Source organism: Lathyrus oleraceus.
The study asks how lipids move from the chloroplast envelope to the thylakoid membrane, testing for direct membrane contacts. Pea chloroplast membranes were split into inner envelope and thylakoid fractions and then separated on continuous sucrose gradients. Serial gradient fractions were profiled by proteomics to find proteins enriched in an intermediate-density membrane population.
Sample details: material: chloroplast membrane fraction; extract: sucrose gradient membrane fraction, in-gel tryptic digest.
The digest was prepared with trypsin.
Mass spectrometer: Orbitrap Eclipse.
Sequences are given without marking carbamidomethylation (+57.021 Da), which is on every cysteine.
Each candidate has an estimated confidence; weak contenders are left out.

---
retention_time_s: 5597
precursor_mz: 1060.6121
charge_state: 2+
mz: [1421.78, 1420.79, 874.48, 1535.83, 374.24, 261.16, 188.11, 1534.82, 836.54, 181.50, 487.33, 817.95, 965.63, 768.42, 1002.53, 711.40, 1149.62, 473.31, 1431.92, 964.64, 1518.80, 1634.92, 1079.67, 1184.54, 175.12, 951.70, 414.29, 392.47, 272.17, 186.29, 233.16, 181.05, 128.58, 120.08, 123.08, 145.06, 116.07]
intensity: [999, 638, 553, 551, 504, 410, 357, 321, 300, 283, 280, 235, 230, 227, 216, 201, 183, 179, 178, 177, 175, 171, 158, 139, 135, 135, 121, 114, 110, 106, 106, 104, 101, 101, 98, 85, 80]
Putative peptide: LFLLVNPEDDKPVAVVVPR
Probability: 99%
Not ruled out: -
Chemical formula: C99H162N24O27
Monoisotopic mass: 2119.2041 Da
Explained intensity: 55%
Backbone bonds with an ion: 10 of 18
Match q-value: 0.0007
Protein's organism: Pisum sativum
Observed mass: 2119.210 Da
Order not fixed by the main ion series: L1-F2, P7-D9, P12-V17
Matched peaks: 1421.78 (y13+ iso1); 1420.79 (y13+); 1535.83 (y14+ iso1); 374.24 (b3+); 261.16 (b2+); 1534.82 (y14+); 836.54 (y8+); 487.33 (b4+); 473.31 (int FLLV); 964.64 (y9+); 1079.67 (y10+); 175.12 (y1+); 272.17 (y2+); 233.16 (a2+); 120.08 (imm F)